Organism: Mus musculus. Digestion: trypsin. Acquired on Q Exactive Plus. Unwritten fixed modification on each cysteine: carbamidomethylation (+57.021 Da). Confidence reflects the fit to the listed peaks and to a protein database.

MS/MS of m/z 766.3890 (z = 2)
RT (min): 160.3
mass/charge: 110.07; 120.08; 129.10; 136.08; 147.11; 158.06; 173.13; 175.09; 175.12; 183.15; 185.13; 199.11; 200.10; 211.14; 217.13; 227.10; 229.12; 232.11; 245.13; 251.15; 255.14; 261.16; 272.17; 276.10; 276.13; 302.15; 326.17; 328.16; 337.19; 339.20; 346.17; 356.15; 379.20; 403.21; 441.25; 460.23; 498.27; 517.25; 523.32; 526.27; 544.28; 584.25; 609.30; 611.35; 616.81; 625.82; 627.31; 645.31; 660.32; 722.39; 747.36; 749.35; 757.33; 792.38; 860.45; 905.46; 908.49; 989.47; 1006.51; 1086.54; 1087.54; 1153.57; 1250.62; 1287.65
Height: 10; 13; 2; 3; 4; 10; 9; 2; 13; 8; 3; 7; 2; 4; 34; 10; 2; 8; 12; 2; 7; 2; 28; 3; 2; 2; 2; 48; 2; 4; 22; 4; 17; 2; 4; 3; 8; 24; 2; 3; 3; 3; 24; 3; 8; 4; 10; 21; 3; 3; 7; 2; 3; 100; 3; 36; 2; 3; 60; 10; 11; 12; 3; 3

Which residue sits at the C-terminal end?
That is arginine (R).

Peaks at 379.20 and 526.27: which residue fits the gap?
The spacing of 147.07 matches phenylalanine (F), whose residue mass is 147.07.

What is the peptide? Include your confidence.
(-17.03)-QGLPFTIFQGGMPR [0.99]

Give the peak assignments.
Imm-F (120.08) | y1 (175.12) | LP-CO internal (183.15) | LP internal (211.14) | PF-CO internal (217.13) | PF internal (245.13) | y2-NH3 (255.14) | y2 (272.17) | FQ internal (276.13) | PFT-H2O internal (328.16) | PFT internal (346.17) | b4 (379.20) | y3 (403.21) | y4 (460.23) | a5 (498.27) | y5 (517.25) | b5 (526.27) | b6-H2O (609.30) | y11-H2O²⁺ (616.81) | y11²⁺ (625.82) | b6 (627.31) | y6 (645.31) | b7-H2O (722.39) | y7 (792.38) | y8 (905.46) | y9 (1006.51) | y10 (1153.57)